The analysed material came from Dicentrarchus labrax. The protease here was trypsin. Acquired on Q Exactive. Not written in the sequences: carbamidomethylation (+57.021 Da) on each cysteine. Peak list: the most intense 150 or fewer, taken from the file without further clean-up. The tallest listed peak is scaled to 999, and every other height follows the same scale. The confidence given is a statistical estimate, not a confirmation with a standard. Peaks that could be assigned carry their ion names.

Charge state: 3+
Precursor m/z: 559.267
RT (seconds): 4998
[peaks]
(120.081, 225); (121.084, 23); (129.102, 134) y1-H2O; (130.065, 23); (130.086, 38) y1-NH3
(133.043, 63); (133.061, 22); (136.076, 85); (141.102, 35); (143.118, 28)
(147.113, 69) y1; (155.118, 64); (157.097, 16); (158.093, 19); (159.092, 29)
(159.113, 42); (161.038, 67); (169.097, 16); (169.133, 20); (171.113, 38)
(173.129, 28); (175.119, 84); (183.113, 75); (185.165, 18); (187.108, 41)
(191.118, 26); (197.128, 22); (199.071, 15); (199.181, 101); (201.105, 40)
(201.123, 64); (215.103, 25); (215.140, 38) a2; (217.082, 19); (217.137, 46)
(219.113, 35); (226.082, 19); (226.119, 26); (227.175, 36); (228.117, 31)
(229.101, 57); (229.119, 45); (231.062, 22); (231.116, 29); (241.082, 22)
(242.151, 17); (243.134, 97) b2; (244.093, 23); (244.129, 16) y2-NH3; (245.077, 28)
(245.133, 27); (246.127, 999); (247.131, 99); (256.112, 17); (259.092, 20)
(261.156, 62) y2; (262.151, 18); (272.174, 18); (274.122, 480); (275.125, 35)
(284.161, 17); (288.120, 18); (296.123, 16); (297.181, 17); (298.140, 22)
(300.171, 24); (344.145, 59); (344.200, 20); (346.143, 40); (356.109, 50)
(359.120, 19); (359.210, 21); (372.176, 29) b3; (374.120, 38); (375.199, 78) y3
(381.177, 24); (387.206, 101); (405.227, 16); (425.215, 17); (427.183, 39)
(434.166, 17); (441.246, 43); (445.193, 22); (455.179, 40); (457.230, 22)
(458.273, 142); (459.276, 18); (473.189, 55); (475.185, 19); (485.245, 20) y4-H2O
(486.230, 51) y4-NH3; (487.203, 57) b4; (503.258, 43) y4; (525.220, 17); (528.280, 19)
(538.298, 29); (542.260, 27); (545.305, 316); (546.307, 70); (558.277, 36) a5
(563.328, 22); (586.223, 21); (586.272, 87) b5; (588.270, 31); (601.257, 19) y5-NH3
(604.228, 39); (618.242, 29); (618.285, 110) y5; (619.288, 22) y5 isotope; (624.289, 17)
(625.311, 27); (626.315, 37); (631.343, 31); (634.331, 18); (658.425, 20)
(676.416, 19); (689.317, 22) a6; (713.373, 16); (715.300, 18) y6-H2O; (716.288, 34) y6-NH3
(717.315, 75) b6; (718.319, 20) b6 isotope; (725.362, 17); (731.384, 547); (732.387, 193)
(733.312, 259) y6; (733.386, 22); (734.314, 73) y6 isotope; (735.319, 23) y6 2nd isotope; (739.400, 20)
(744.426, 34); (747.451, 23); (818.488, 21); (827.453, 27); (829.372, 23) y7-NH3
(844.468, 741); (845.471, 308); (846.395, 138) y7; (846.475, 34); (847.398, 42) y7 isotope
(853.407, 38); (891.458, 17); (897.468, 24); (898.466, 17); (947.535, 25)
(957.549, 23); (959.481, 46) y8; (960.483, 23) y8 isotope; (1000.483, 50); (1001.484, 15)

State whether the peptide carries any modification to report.
No, none to report.

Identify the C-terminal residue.
That is lysine (K).

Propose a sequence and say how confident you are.
IEEDVMLLDDQNNK
Confidence: very strong, 99%
Could also be: n/a

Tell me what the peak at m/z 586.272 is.
The m/z 586.272 peak is b5, meaning the first 5 residues (IEEDV), charge 1+.